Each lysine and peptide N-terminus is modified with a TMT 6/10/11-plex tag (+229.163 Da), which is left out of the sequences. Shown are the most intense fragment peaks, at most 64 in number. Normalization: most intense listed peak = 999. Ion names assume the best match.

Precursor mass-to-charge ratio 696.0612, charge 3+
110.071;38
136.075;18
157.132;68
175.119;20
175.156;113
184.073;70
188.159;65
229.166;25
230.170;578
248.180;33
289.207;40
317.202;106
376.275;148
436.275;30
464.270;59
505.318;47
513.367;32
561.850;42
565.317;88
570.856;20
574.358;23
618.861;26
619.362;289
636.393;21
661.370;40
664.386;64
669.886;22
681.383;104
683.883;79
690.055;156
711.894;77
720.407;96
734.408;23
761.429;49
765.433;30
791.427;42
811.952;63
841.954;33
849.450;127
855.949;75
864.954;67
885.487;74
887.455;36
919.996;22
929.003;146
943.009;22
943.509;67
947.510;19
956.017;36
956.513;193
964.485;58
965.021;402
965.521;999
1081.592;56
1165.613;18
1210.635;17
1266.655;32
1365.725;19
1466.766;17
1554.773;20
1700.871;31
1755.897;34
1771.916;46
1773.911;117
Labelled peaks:
whole tag: 230.170
y3: 619.362
p-H2O³⁺: 690.055
y1: 376.275
y5: 849.450
b1: 317.202
y4: 720.407
b3: 565.317
b8²⁺: 683.883
y8²⁺: 711.894
b11²⁺: 855.949
y11²⁺: 885.487
b4: 664.386
y10²⁺: 811.952
b2: 464.270
y6: 964.485
y9²⁺: 761.429
y2: 505.318
b10²⁺: 791.427
b6²⁺: 561.850
y7²⁺: 661.370
a1: 289.207
b5: 765.433
a2: 436.275
b9²⁺: 734.408
a4: 636.393
Candidate peptides:
  SFTVTKDETNEK - 99%
PTMs: only the fixed ones; Elemental formula: C83[13C]12H155N18[15N]3O30; Calculated monoisotopic mass: 2085.1562 Da; Precursor mass error: +2.7 ppm; Matched intensity: 44%; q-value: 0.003; Measured neutral mass: 2085.162 Da; Order taken from the database: none

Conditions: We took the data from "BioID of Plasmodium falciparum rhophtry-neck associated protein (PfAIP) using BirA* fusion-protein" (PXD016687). Source species: Plasmodium falciparum. Sample details: material: schizont-infected erythrocytes; genotype: PfAIP-2xFKBP-GFP with mCherry-FRB-BirA* ligase; extract: streptavidin enrichment of biotinylated proteins; method: TMT labelling, nanoLC-MS/MS Q Exactive Plus, positive DDA; mixed samples: rapalog-treated and untreated. Proteins were digested with trypsin.